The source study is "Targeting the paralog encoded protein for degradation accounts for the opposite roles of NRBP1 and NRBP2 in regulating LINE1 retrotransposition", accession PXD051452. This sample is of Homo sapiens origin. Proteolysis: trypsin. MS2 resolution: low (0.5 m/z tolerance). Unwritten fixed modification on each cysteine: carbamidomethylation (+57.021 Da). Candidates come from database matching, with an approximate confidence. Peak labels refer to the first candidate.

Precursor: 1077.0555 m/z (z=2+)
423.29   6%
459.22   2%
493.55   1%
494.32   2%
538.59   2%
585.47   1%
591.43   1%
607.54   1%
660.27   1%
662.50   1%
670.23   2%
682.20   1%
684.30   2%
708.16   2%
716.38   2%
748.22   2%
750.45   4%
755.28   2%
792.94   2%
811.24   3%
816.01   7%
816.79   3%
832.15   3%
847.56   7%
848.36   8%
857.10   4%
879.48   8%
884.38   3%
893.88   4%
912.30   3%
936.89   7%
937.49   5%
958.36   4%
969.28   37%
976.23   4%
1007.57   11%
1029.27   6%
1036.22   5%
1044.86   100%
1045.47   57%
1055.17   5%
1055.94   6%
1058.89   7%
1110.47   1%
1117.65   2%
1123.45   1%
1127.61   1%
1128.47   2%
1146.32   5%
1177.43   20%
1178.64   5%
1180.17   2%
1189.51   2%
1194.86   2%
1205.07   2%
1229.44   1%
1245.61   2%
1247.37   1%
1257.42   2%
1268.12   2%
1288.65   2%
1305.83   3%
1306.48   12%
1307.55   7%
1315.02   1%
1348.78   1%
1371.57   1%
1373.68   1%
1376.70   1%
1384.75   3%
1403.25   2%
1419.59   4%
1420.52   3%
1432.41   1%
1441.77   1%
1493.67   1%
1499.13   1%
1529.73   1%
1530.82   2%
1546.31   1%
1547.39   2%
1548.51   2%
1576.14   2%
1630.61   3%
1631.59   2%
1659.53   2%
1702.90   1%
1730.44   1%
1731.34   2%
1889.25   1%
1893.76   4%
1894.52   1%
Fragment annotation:
- 423.29: y3 +YLK
- 750.45: y6 +E(me)LA
- 879.48: y7 +E
- 1007.57: y8 +K
- 1177.43: y10 +GL
- 1306.48: y11 +E
- 969.28: y16++
- 459.22: b4
- 847.56: b7 +M(ox)QI
- 976.23: b8 +E
- 1893.76: b16
- 1288.65: y11-H2O
- 1530.82: y13-NH3
- 958.36: b8-H2O
- 1307.55: y11 isotope
Candidate: TDLEM(ox)QIEGLKEE(me)LAYLK
Estimated probability: 0.85
Formula: C95H157N21O33S
Precursor error: -0.4 ppm
Explained intensity: 27%
Bonds covered: 9 of 17
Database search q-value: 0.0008
Protein: Keratin, type I cytoskeletal 19 (KRT19, P08727)
Location: 198-215
Protein's organism: Homo sapiens
Observed mass: 2152.096 Da
Residues the ladder does not order: T1-D2, L3-E4, M5-I7, G9-L10, E13-A15, L17-K18